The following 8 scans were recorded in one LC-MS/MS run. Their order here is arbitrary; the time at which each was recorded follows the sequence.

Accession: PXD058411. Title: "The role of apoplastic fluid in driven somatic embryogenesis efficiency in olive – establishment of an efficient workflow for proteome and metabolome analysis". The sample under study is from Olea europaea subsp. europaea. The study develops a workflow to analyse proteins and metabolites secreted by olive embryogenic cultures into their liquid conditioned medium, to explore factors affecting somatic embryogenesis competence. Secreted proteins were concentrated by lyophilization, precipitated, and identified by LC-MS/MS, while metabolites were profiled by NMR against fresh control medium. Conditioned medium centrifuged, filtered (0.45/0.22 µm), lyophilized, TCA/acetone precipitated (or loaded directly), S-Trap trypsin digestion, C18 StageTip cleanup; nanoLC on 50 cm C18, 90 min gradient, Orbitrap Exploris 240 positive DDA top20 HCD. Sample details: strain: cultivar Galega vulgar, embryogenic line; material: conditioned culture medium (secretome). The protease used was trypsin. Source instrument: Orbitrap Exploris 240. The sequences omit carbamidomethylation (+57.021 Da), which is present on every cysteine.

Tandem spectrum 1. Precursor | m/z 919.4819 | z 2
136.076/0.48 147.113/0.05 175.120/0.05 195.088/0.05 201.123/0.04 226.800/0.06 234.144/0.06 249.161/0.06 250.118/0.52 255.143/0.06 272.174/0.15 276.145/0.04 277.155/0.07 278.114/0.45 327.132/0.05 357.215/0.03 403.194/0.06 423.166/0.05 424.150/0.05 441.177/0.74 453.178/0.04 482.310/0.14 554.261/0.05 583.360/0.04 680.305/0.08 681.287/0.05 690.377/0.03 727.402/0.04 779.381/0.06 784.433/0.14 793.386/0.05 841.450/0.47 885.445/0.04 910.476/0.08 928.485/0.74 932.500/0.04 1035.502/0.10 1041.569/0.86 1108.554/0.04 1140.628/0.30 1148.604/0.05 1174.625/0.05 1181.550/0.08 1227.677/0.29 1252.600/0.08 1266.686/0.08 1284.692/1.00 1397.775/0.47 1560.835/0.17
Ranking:
* NYYLGSVLSGGGSTPLPR - 99%
Peak annotations:
136.076/0.48[Imm-Y] 147.113/0.05[?] 175.120/0.05[y1] 195.088/0.05[?] 201.123/0.04[int LS] 226.800/0.06[?] 234.144/0.06[?] 249.161/0.06[int YL-28] 250.118/0.52[a2] 255.143/0.06[y2-17] 272.174/0.15[y2] 276.145/0.04[?] 277.155/0.07[int YL] 278.114/0.45[b2] 327.132/0.05[int YY] 357.215/0.03[int LGSV] 403.194/0.06[?] 423.166/0.05[b3-18] 424.150/0.05[b3-17] 441.177/0.74[b3] 453.178/0.04[?] 482.310/0.14[y4] 554.261/0.05[b4] 583.360/0.04[y5] 680.305/0.08[b6-18] 681.287/0.05[b6-17] 690.377/0.03[y15-18(2+)] 727.402/0.04[y7] 779.381/0.06[b7-18] 784.433/0.14[y8] 793.386/0.05[?] 841.450/0.47[y9] 885.445/0.04[?] 910.476/0.08[b8] 928.485/0.74[y10] 932.500/0.04[?] 1035.502/0.10[?] 1041.569/0.86[y11] 1108.554/0.04[?] 1140.628/0.30[y12] 1148.604/0.05[?] 1174.625/0.05[?] 1181.550/0.08[?] 1227.677/0.29[y13] 1252.600/0.08[?] 1266.686/0.08[y14-18] 1284.692/1.00[y14] 1397.775/0.47[y15] 1560.835/0.17[y16]
Recorded at 45.4 min

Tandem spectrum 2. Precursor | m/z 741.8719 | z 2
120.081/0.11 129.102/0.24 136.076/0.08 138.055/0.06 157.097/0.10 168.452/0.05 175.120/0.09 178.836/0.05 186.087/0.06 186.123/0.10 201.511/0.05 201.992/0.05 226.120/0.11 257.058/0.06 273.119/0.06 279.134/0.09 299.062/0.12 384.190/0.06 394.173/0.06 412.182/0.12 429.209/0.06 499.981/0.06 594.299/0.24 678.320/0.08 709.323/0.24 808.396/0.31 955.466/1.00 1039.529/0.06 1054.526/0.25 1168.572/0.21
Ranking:
* GVSANVFVDNAAYR - 99%
Peak annotations:
120.081/0.11[Imm-F] 129.102/0.24[a2] 136.076/0.08[Imm-Y] 138.055/0.06[?] 157.097/0.10[b2] 168.452/0.05[?] 175.120/0.09[y1] 178.836/0.05[?] 186.087/0.06[int AN] 186.123/0.10[?] 201.511/0.05[?] 201.992/0.05[?] 226.120/0.11[b3-18] 257.058/0.06[?] 273.119/0.06[int SAN] 279.134/0.09[?] 299.062/0.12[?] 384.190/0.06[?] 394.173/0.06[?] 412.182/0.12[b5-17] 429.209/0.06[b5] 499.981/0.06[?] 594.299/0.24[y5] 678.320/0.08[?] 709.323/0.24[y6] 808.396/0.31[y7] 955.466/1.00[y8] 1039.529/0.06[?] 1054.526/0.25[y9] 1168.572/0.21[y10]
Recorded at 34.8 min

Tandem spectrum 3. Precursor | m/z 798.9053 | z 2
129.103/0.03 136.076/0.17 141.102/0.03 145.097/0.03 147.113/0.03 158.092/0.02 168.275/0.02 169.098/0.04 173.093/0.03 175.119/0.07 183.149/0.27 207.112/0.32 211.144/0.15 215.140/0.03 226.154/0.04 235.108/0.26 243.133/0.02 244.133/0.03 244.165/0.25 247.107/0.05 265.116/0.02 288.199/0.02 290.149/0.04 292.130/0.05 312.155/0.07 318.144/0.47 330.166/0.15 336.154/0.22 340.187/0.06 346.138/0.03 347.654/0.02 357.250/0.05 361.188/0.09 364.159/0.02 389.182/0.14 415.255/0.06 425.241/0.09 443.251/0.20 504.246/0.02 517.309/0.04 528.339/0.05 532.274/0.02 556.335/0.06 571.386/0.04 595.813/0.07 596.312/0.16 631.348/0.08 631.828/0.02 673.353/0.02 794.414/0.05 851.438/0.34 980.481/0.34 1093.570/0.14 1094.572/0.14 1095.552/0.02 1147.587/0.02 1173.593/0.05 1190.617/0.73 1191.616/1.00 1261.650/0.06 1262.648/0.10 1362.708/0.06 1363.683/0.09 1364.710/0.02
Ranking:
* AYTAPIEGYNTQLR - 99%
Peak annotations:
129.103/0.03[?] 136.076/0.17[Imm-Y] 141.102/0.03[int AP-28] 145.097/0.03[int TA-28] 147.113/0.03[?] 158.092/0.02[y1-17] 168.275/0.02[?] 169.098/0.04[int AP] 173.093/0.03[int TA] 175.119/0.07[y1] 183.149/0.27[int PI-28] 207.112/0.32[a2] 211.144/0.15[int PI] 215.140/0.03[int IE-28] 226.154/0.04[?] 235.108/0.26[b2] 243.133/0.02[int IE] 244.133/0.03[?] 244.165/0.25[?] 247.107/0.05[int YT-18] 265.116/0.02[int YT] 288.199/0.02[?] 290.149/0.04[?] 292.130/0.05[?] 312.155/0.07[?] 318.144/0.47[b3-18] 330.166/0.15[?] 336.154/0.22[b3] 340.187/0.06[int PIE] 346.138/0.03[?] 347.654/0.02[?] 357.250/0.05[?] 361.188/0.09[?] 364.159/0.02[?] 389.182/0.14[b4-18] 415.255/0.06[?] 425.241/0.09[?] 443.251/0.20[?] 504.246/0.02[b5] 517.309/0.04[y4] 528.339/0.05[?] 532.274/0.02[?] 556.335/0.06[?] 571.386/0.04[?] 595.813/0.07[y10(2+)] 596.312/0.16[?] 631.348/0.08[y5] 631.828/0.02[?] 673.353/0.02[?] 794.414/0.05[y6] 851.438/0.34[y7] 980.481/0.34[y8] 1093.570/0.14[y9] 1094.572/0.14[y9 13C] 1095.552/0.02[?] 1147.587/0.02[?] 1173.593/0.05[y10-17] 1190.617/0.73[y10] 1191.616/1.00[y10 13C] 1261.650/0.06[y11] 1262.648/0.10[?] 1362.708/0.06[y12] 1363.683/0.09[?] 1364.710/0.02[?]
Recorded at 33.0 min

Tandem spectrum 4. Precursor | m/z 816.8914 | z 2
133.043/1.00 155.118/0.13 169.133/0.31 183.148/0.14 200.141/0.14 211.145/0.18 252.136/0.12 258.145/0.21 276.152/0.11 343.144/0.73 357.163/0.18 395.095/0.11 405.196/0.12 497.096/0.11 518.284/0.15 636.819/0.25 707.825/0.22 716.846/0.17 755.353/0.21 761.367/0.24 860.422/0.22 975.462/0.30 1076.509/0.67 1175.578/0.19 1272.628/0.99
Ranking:
* LSCPVTDVNEIEEK - 99%
Peak annotations:
133.043/1.00[Imm-C(cam)] 155.118/0.13[?] 169.133/0.31[?] 183.148/0.14[?] 200.141/0.14[?] 211.145/0.18[?] 252.136/0.12[?] 258.145/0.21[y2-18] 276.152/0.11[y2] 343.144/0.73[b3-18] 357.163/0.18[?] 395.095/0.11[?] 405.196/0.12[y3] 497.096/0.11[?] 518.284/0.15[y4] 636.819/0.25[y11(2+)] 707.825/0.22[y12-18(2+)] 716.846/0.17[?] 755.353/0.21[?] 761.367/0.24[y6] 860.422/0.22[?] 975.462/0.30[y8] 1076.509/0.67[y9] 1175.578/0.19[y10] 1272.628/0.99[y11]
Recorded at 31.6 min

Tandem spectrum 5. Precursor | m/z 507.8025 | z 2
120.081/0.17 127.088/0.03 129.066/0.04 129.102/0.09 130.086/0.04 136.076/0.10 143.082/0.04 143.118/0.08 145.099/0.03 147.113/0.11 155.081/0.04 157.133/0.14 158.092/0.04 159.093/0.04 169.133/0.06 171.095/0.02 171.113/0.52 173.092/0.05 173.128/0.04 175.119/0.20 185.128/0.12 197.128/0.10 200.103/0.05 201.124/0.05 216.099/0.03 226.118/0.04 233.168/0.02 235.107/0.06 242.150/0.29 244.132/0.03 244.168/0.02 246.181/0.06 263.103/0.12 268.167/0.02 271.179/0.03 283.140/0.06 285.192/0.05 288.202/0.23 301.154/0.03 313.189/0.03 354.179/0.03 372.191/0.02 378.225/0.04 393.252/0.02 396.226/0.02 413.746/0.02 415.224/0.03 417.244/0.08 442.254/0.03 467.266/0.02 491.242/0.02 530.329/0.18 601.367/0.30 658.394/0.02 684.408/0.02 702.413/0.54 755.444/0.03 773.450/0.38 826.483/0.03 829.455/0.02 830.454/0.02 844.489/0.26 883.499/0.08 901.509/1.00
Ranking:
* IGAATALEIR - 99%
Peak annotations:
120.081/0.17[?] 127.088/0.03[?] 129.066/0.04[int GA] 129.102/0.09[?] 130.086/0.04[?] 136.076/0.10[?] 143.082/0.04[int AA] 143.118/0.08[a2] 145.099/0.03[?] 147.113/0.11[?] 155.081/0.04[int AT-18] 157.133/0.14[int AL-28] 158.092/0.04[y1-17] 159.093/0.04[?] 169.133/0.06[?] 171.095/0.02[?] 171.113/0.52[b2] 173.092/0.05[int AT] 173.128/0.04[?] 175.119/0.20[y1] 185.128/0.12[int AL] 197.128/0.10[?] 200.103/0.05[int GAA] 201.124/0.05[?] 216.099/0.03[?] 226.118/0.04[?] 233.168/0.02[?] 235.107/0.06[?] 242.150/0.29[b3] 244.132/0.03[?] 244.168/0.02[?] 246.181/0.06[?] 263.103/0.12[?] 268.167/0.02[?] 271.179/0.03[y2-17] 283.140/0.06[?] 285.192/0.05[a4] 288.202/0.23[y2] 301.154/0.03[?] 313.189/0.03[b4] 354.179/0.03[?] 372.191/0.02[?] 378.225/0.04[y7-18(2+)] 393.252/0.02[?] 396.226/0.02[b5-18] 413.746/0.02[y8-18(2+)] 415.224/0.03[?] 417.244/0.08[y3] 442.254/0.03[y9-18(2+)] 467.266/0.02[?] 491.242/0.02[?] 530.329/0.18[y4] 601.367/0.30[y5] 658.394/0.02[?] 684.408/0.02[y6-18] 702.413/0.54[y6] 755.444/0.03[y7-18] 773.450/0.38[y7] 826.483/0.03[y8-18] 829.455/0.02[?] 830.454/0.02[?] 844.489/0.26[y8] 883.499/0.08[y9-18] 901.509/1.00[y9]
Recorded at 30.9 min

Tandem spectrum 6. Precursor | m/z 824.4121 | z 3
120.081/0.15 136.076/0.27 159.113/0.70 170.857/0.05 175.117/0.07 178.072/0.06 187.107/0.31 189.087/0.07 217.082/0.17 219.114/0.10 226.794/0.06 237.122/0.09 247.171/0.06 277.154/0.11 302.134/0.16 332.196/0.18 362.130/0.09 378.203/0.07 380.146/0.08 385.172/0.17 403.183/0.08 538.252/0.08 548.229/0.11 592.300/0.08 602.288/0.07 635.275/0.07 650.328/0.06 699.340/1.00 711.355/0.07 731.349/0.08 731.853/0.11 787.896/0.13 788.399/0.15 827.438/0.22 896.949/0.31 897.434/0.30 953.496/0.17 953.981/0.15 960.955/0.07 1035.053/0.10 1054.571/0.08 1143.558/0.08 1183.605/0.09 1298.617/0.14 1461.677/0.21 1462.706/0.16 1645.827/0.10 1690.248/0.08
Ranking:
* SVDTYIFALYDENLKPGPGSER - 99%
Peak annotations:
120.081/0.15[Imm-F] 136.076/0.27[Imm-Y] 159.113/0.70[a2] 170.857/0.05[?] 175.117/0.07[y1] 178.072/0.06[?] 187.107/0.31[b2] 189.087/0.07[int DT-28] 217.082/0.17[int DT] 219.114/0.10[int FA] 226.794/0.06[?] 237.122/0.09[?] 247.171/0.06[?] 277.154/0.11[int YI] 302.134/0.16[b3] 332.196/0.18[int IFA] 362.130/0.09[?] 378.203/0.07[int TYI] 380.146/0.08[int DTY] 385.172/0.17[b4-18] 403.183/0.08[b4] 538.252/0.08[?] 548.229/0.11[b5-18] 592.300/0.08[y11(2+)] 602.288/0.07[y6] 635.275/0.07[?] 650.328/0.06[?] 699.340/1.00[y7] 711.355/0.07[?] 731.349/0.08[y13(2+)] 731.853/0.11[y13(2+) 13C] 787.896/0.13[y14(2+)] 788.399/0.15[y14(2+) 13C] 827.438/0.22[y8] 896.949/0.31[y16(2+)] 897.434/0.30[b8] 953.496/0.17[y17(2+)] 953.981/0.15[?] 960.955/0.07[?] 1035.053/0.10[?] 1054.571/0.08[y10] 1143.558/0.08[?] 1183.605/0.09[y11] 1298.617/0.14[y12] 1461.677/0.21[y13] 1462.706/0.16[?] 1645.827/0.10[y15] 1690.248/0.08[?]
Recorded at 74.7 min

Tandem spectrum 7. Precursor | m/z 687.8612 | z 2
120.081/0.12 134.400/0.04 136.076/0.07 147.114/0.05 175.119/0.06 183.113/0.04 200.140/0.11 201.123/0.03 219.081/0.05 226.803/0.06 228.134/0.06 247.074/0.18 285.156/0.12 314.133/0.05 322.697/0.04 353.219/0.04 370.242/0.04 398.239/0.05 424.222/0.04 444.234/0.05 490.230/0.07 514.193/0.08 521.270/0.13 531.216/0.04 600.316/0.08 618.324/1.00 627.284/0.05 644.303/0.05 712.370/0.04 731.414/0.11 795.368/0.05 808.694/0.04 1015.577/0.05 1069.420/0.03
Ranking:
* MDLGNLIPPNYK - 99%
Peak annotations:
120.081/0.12[?] 134.400/0.04[?] 136.076/0.07[Imm-Y] 147.114/0.05[y1] 175.119/0.06[?] 183.113/0.04[?] 200.140/0.11[int NL-28] 201.123/0.03[?] 219.081/0.05[a2] 226.803/0.06[?] 228.134/0.06[int NL] 247.074/0.18[b2] 285.156/0.12[int LGN] 314.133/0.05[?] 322.697/0.04[?] 353.219/0.04[?] 370.242/0.04[?] 398.239/0.05[int LGNL] 424.222/0.04[y3] 444.234/0.05[?] 490.230/0.07[?] 514.193/0.08[b5-17] 521.270/0.13[y4] 531.216/0.04[b5] 600.316/0.08[?] 618.324/1.00[y5] 627.284/0.05[b6-17] 644.303/0.05[b6] 712.370/0.04[?] 731.414/0.11[y6] 795.368/0.05[?] 808.694/0.04[?] 1015.577/0.05[y9] 1069.420/0.03[?]
Recorded at 48.9 min

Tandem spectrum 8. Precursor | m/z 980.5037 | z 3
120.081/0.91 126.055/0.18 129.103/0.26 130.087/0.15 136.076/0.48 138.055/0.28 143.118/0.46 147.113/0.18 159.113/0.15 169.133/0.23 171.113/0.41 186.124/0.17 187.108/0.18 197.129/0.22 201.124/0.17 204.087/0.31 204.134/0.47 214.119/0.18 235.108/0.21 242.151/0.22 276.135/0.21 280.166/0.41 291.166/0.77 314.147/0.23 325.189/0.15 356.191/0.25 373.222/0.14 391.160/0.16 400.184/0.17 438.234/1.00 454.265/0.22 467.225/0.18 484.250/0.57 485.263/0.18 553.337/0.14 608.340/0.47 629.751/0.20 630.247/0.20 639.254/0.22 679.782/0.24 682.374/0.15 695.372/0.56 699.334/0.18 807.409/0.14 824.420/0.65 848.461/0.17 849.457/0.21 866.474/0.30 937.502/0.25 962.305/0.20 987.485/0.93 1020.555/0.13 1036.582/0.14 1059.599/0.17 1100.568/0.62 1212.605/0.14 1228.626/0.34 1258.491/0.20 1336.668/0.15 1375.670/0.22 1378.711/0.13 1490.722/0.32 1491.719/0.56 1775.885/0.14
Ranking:
* AVANQPVSVAVEGGGIDFQLYESGIFSGK - 99%
Peak annotations:
120.081/0.91[Imm-F] 126.055/0.18[?] 129.103/0.26[y1-18] 130.087/0.15[y1-17] 136.076/0.48[Imm-Y] 138.055/0.28[?] 143.118/0.46[a2] 147.113/0.18[y1] 159.113/0.15[?] 169.133/0.23[int PV-28] 171.113/0.41[b2] 186.124/0.17[y2-18] 187.108/0.18[y2-17] 197.129/0.22[int PV] 201.124/0.17[?] 204.087/0.31[?] 204.134/0.47[y2] 214.119/0.18[?] 235.108/0.21[int FS] 242.151/0.22[b3] 276.135/0.21[int FQ] 280.166/0.41[?] 291.166/0.77[y3] 314.147/0.23[int ANQ] 325.189/0.15[int QPV] 356.191/0.25[b4] 373.222/0.14[?] 391.160/0.16[int DFQ] 400.184/0.17[?] 438.234/1.00[y4] 454.265/0.22[int PVSVA] 467.225/0.18[b5-17] 484.250/0.57[b5] 485.263/0.18[?] 553.337/0.14[int PVSVAV] 608.340/0.47[y6] 629.751/0.20[?] 630.247/0.20[?] 639.254/0.22[?] 679.782/0.24[?] 682.374/0.15[?] 695.372/0.56[y7] 699.334/0.18[?] 807.409/0.14[?] 824.420/0.65[y8] 848.461/0.17[b9-18] 849.457/0.21[b9-17] 866.474/0.30[b9] 937.502/0.25[b10] 962.305/0.20[?] 987.485/0.93[y9] 1020.555/0.13[?] 1036.582/0.14[b11] 1059.599/0.17[?] 1100.568/0.62[y10] 1212.605/0.14[?] 1228.626/0.34[y11] 1258.491/0.20[?] 1336.668/0.15[b15] 1375.670/0.22[y12] 1378.711/0.13[?] 1490.722/0.32[y13] 1491.719/0.56[y13 13C] 1775.885/0.14[?]
Recorded at 61.3 min